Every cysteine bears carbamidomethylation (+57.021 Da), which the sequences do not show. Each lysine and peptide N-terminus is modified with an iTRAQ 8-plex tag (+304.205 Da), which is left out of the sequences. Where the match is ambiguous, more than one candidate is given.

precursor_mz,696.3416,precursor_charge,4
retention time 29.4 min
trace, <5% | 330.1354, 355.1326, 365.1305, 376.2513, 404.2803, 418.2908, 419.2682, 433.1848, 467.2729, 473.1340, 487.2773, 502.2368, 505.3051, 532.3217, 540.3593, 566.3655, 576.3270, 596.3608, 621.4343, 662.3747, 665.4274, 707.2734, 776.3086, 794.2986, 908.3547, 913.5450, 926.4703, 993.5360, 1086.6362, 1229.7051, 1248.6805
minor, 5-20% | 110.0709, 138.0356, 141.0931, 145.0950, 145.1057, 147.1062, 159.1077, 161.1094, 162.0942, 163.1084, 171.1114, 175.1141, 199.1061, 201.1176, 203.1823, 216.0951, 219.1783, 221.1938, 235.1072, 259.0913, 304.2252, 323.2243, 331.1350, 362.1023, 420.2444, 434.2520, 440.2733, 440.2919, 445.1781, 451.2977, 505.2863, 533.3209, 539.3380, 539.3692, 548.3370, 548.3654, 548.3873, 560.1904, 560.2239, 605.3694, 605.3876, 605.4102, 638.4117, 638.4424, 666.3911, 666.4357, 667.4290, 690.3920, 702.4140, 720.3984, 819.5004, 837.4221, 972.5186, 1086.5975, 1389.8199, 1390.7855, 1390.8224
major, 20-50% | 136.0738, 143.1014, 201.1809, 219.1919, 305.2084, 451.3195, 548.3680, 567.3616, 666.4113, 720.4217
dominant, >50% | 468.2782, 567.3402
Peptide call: YVVPTMDDFSNTDSSVN(+0.98)GPK, strong, 90%
Modified residues: deamidation on N17; Calculated mass: 2781.3629 Da; Precursor error: -9.2 ppm; Backbone bonds with an ion: 9 of 19; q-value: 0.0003; Order taken from the database: P4-D13
Fragment assignments:
ion	m/z
immonium Y	136.0738
int. MDD	362.1023
a1	440.2733
y1	451.3195
b1	468.2782
y2	548.3680
b2	567.3402
y3	605.3876
a3	638.4117
b3	666.4113
int. PTMDDF	707.2734
y4	720.4217
y5	819.5004
y7	993.5360

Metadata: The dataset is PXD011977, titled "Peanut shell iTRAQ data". Organism of origin: Arachis hypogaea. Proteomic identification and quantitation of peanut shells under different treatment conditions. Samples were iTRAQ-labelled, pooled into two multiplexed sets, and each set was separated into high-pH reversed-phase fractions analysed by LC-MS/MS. Recorded for this sample: run type: fraction series; material: shell; extract: high-pH reversed-phase peptide fraction; itraq channels: mixed treatment conditions. The peptides come from proteins digested with trypsin. Instrument | TripleTOF 5600.